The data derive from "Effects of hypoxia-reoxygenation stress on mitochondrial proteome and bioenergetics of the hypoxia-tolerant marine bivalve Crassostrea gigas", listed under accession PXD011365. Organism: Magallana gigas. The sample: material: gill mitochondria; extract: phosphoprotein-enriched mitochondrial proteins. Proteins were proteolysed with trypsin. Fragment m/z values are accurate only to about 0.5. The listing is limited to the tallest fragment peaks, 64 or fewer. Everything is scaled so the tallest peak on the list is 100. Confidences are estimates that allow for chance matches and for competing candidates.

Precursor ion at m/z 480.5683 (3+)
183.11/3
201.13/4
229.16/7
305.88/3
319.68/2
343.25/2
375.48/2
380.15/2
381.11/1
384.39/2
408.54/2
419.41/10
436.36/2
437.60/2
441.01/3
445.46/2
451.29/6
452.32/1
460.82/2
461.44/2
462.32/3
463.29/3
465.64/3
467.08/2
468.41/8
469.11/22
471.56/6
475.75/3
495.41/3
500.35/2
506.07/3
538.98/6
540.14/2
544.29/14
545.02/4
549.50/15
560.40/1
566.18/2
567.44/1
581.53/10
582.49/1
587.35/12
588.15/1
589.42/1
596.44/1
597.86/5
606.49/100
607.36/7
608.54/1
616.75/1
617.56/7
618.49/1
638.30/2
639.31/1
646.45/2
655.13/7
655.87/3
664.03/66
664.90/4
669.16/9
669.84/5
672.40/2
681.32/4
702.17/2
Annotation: 451.29 = y3 +FER, 681.32 = y5 +DD, 419.41 = y6(2+) +R, 475.75 = y7(2+) +L, 549.50 = y8(2+) +F, 606.49 = y9(2+) +N, 664.03 = y10(2+) +D, 229.16 = b2 +LD, 495.41 = b8(2+), 201.13 = a2, 452.32 = y3 iso1
Sequence: LDNFLRDDFER [98%]
Calculated mass: 1438.6841 Da | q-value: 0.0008 | Protein: Allene oxide synthase-lipoxygenase protein (CGI_10011553, K1PVF1) | Protein positions: 43-53 | Organism: Magallana gigas | Precursor neutral mass: 1438.683 Da | Residues whose order the peaks leave open: F9-R11